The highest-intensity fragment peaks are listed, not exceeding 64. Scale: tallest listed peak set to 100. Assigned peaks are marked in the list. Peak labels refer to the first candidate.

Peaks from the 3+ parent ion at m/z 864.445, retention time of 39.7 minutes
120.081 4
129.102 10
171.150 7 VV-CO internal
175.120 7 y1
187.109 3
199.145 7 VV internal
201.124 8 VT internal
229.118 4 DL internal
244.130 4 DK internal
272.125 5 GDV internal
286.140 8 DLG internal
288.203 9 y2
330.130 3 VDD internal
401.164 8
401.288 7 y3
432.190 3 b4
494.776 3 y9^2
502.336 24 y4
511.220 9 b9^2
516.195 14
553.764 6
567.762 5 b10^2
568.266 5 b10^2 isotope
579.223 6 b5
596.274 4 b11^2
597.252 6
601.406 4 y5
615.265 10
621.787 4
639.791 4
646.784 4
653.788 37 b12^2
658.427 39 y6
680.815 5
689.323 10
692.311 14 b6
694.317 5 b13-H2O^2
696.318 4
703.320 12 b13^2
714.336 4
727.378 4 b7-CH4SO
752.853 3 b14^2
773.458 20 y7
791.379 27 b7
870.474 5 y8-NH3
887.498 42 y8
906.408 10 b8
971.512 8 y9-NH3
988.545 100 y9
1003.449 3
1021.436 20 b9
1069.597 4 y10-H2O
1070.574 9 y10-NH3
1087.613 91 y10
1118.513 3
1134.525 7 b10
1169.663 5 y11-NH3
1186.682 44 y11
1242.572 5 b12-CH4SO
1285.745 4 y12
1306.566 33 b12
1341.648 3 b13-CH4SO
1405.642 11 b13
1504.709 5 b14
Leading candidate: GMDKM(ox)LVDDLGDVVVTNDGVTILR (prob. 95%)
Chemical formula: C109H187N29O39S2; Calculated mass: 2590.2982 Da; Bond coverage: 20 of 23; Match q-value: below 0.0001

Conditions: The study covers Nitratidesulfovibrio vulgaris str. Hildenborough and Methanococcus maripaludis S2. Sample details: treatment: monoculture; material: whole cells; medium: CCMA medium, anaerobic, 37 °C; time: stationary phase. Protease for the digest: trypsin. Instrument used: Orbitrap Exploris 480. Fragmentation used: HCD.